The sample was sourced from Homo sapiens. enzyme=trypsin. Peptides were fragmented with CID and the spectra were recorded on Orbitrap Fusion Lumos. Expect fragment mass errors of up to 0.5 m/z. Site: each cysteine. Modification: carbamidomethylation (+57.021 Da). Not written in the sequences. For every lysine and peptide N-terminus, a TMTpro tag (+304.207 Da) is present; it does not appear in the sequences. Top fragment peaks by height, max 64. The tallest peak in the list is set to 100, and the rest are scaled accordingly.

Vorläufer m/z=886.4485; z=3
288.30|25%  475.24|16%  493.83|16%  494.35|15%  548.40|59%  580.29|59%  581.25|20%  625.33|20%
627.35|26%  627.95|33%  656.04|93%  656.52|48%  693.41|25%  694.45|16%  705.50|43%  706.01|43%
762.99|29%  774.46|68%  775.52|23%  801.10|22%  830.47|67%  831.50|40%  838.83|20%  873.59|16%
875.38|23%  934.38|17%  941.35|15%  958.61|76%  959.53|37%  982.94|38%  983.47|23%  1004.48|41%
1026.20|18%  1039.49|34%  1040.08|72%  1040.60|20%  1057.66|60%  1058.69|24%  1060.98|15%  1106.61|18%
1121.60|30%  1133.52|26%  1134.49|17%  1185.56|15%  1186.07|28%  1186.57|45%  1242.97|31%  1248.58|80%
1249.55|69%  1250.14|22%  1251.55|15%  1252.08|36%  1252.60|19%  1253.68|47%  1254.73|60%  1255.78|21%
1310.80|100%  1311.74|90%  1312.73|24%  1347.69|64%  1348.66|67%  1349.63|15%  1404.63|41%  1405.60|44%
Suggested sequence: ENPETEEDVGPVVQHIYELR
Estimated confidence: almost certain
Alternatives: -
Modified residues: only the fixed ones; Monoisotopic mass: 2656.3305 Da; Precursor error: -2.6 ppm; Intensity explained: 67%
Fragment ions: 288.30 = y2; 580.29 = y4; 693.41 = y5; 830.47 = y6; 958.61 = y7; 1057.66 = y8; 1253.68 = y10; 1310.80 = y11; 656.04 = y11 2+; 705.50 = y12 2+; 762.99 = y13 2+; 548.40 = b2; 774.46 = b4; 875.38 = b5; 1004.48 = b6; 1133.52 = b7; 1248.58 = b8; 1347.69 = b9; 1404.63 = b10; 801.10 = b12 2+; 982.94 = b15 2+; 1039.49 = b16 2+; 1186.07 = b18 2+; 627.35 = y10 2+ or b3-H2O; 581.25 = y4 isotope; 775.52 = b4 isotope; 831.50 = y6 isotope; 959.53 = y7 isotope; 1058.69 = y8 isotope; 1134.49 = b7 isotope; 1249.55 = b8 isotope; 1311.74 = y11 isotope; 1348.66 = b9 isotope; 1405.60 = b10 isotope